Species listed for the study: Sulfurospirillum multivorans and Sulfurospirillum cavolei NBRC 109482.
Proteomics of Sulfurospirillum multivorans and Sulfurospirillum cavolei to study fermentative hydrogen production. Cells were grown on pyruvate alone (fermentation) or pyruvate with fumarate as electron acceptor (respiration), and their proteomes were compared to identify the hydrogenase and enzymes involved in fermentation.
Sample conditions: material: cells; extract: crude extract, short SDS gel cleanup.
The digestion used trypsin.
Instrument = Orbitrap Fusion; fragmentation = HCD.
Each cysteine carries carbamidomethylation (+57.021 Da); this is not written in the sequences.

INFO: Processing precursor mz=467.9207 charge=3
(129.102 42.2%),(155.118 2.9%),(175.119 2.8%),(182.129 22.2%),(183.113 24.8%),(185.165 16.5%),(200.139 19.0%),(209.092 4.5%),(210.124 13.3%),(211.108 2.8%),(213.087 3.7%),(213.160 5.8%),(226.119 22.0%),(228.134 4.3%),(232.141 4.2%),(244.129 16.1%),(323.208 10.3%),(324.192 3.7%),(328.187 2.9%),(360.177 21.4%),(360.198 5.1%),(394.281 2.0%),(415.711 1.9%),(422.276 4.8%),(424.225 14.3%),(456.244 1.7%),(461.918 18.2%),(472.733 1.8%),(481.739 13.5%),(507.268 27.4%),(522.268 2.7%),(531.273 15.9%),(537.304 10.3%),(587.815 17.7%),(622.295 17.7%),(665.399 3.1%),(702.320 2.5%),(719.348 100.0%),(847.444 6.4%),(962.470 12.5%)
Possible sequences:
1. QVLVDKPDFQGR (99%)
Calculated mass: 1400.7412 Da | Matched intensity: 77% | Backbone bonds with an ion: 10 of 11 | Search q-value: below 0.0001 | Neutral mass: 1400.740 Da | Order not fixed by the main ion series: Q1-V2
Peak annotations: y1 175.119, VL-CO internal 185.165, a2 200.139, b2-H2O 210.124, b2-NH3 211.108, PD internal 213.087, VL internal 213.160, b2 228.134, y2 232.141, DK internal 244.129, b3-H2O 323.208, b3-NH3 324.192, LVD internal 328.187, y6 2+ 360.177, y3 360.198, y7-NH3 2+ 415.711, b4-H2O 422.276, y7 2+ 424.225, prec-H2O 3+ 461.918, y8-H2O 2+ 472.733, y8 2+ 481.739, y4 507.268, y9-H2O 2+ 522.268, y9 2+ 531.273, b5-H2O 537.304, y10 2+ 587.815, y5 622.295, b6-H2O 665.399, y6-NH3 702.320, y6 719.348, y7 847.444, y8 962.470